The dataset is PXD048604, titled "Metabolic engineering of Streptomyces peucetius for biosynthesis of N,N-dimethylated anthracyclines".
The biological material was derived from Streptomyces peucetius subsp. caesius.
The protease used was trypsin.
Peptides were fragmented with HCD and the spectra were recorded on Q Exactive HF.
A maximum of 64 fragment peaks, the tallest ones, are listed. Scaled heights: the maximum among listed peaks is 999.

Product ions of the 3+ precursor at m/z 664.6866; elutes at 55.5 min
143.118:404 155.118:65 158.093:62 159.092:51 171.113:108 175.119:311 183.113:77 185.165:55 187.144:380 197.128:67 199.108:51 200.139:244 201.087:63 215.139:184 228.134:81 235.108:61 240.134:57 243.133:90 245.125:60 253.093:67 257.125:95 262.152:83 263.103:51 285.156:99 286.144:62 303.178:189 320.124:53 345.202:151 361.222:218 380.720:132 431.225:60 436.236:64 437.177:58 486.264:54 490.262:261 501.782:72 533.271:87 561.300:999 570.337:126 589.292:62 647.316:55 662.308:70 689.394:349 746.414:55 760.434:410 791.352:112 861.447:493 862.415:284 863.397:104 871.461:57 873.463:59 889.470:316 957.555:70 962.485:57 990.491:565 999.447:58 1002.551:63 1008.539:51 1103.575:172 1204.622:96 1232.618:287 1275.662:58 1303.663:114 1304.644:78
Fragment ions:
y1: 175.119
y2: 262.152
y3: 361.222
y4: 490.262
y5: 561.300
y6: 689.394
y6++: 345.202
y7: 760.434
y7++: 380.720
y8: 889.470
y9: 1002.551
y9++: 501.782
b2: 215.139
b4: 486.264
b6: 746.414
b7: 861.447
b7++: 431.225
b8: 990.491
b9: 1103.575
b10: 1232.618
b11: 1303.663
y1-NH3: 158.093
y2-NH3: 245.125
y8-H2O: 871.461
y8-H2O++: 436.236
b2-H2O: 197.128
a2: 187.144
a10: 1204.622
a11: 1275.662
int(AK): 200.139
int(EA): 201.087
int(EL): 243.133
Top candidate: TIDRFLDELEAKAEVSR, 99%
PTMs: none
Formula: C86H142N24O30
Theoretical neutral mass: 1991.0324 Da
Matched intensity: 69%
Precursor neutral mass: 1991.038 Da